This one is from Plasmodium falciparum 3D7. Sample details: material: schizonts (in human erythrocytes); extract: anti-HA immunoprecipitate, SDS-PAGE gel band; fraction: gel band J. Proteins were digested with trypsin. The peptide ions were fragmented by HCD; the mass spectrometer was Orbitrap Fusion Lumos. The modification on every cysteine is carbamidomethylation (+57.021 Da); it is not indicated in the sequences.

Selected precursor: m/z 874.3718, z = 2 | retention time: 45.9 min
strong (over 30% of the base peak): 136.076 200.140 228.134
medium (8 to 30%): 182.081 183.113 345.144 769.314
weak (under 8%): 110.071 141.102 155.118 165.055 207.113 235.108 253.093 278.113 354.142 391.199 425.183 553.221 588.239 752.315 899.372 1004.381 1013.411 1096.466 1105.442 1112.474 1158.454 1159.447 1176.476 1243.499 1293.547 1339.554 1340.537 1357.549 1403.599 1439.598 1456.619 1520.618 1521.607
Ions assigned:
m/z 182.081: y1 +Y
m/z 345.144: y2 +Y
m/z 769.314: y6
m/z 1096.466: y9 +NNV
m/z 1243.499: y10 +M(+15.99)
m/z 1357.549: y11 +N
m/z 1520.618: y12 +Y
m/z 228.134: b2 +NI
m/z 391.199: b3 +Y
m/z 1403.599: b12
m/z 1293.547: y11-CH4SO
m/z 1456.619: y12-CH4SO
m/z 200.140: a2
m/z 207.113: AY-CO internal
m/z 235.108: AY internal
m/z 253.093: HD internal
m/z 278.113: YN internal
m/z 354.142: HDT internal
m/z 110.071: imm H
m/z 136.076: imm Y
Ranking:
1) NIYNM(+15.99)NNVHDTAYY, probability 99%
Molecular formula: C76H106N20O26S; Mass error: -1.0 ppm; Matched intensity: 79%; Cleavages seen: 7 of 13; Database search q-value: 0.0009; Protein: Merozoite surface protein MSA180 (PF3D7_1014100, Q8IJQ4); Residues: 703-716; Organism: Plasmodium falciparum; Neutral mass: 1746.729 Da; Specificity: one end was not made by the enzyme; Order not shown by the fragments: N1-I2, N6-V8, H9-A12